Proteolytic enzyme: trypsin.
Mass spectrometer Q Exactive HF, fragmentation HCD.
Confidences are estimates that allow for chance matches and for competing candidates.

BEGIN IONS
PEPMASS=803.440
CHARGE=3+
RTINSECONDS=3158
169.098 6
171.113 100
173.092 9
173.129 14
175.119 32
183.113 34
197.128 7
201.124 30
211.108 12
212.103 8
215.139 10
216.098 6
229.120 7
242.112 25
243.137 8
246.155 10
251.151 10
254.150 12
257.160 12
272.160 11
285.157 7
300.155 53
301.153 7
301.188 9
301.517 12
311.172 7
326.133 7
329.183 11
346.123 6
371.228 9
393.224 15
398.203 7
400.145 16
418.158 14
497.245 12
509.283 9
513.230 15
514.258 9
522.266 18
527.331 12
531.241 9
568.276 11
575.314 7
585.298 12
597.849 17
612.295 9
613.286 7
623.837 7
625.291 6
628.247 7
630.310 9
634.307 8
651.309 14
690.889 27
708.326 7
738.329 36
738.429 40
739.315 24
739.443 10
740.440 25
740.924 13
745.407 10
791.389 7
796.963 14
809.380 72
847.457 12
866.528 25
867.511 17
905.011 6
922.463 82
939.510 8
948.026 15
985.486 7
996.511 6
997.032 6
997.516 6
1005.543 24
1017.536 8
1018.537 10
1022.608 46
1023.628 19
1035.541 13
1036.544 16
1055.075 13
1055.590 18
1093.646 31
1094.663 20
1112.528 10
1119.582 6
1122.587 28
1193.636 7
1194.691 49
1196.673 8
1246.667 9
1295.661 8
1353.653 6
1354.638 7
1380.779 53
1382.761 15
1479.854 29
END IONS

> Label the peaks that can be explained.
{"b2": 171.113, "y13": 1380.779, "b3": 300.155, "y12": 1194.691, "y10": 1022.608, "y7": 738.429, "y1": 175.119, "y11": 1093.646, "y14": 1479.854, "y13^2": 690.889, "y8": 866.528, "y14^2": 740.440, "y19^2": 1005.543, "y12^2": 597.849, "y18^2": 948.026, "DSNT internal": 418.158, "y15^2": 796.963, "y20^2": 1055.075, "y5": 527.331, "a3": 272.160, "NTI internal": 329.183, "y2": 246.155, "b5": 514.258, "y18-17^2": 939.510, "NTI-18 internal": 311.172, "y21^2": 1119.582, "y19-17^2": 997.032}

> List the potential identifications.
GLEVDSNTIVWTAGVKPNPALAR (very strong)

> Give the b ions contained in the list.
b2, b3 and b5.